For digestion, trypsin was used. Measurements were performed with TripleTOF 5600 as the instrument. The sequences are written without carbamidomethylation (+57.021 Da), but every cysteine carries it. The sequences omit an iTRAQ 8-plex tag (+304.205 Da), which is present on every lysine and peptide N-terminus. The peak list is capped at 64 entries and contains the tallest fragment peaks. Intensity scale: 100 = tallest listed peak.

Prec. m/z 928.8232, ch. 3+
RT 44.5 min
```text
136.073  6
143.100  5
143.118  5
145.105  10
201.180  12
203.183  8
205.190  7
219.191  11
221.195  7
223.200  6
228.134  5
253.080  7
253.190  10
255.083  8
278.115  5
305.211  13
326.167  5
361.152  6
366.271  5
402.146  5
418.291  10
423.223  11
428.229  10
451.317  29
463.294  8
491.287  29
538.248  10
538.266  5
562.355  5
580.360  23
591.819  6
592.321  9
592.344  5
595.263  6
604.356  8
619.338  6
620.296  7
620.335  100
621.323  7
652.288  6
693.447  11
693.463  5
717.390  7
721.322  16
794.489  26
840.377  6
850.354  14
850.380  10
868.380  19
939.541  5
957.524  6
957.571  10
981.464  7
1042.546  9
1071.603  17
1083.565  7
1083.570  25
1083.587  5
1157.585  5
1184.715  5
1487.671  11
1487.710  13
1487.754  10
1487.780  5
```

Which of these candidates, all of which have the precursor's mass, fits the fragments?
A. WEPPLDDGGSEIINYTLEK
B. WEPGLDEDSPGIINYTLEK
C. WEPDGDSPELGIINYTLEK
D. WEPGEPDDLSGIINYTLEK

A, namely WEPPLDDGGSEIINYTLEK. How many b and y ions match? 12 for A, 10 for B, 10 for C and 10 for D.

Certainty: 99%
Fragment annotation:
  620.34 b2
  491.29 b1
  451.32 y1
  794.49 y4
  580.36 y2
  1071.60 y6
  305.21 whole tag
  1487.71 b11
  693.45 y3
  423.22 int. PPLD
  957.57 y5
  538.25 int. PPLDD
  1042.55 b6
  463.29 a1
  717.39 b3
  136.07 immonium Y
  278.12 int. NY
  228.13 int. IN
  592.34 a2
  562.36 y2-H2O
  1157.59 b7
  939.54 y5-H2O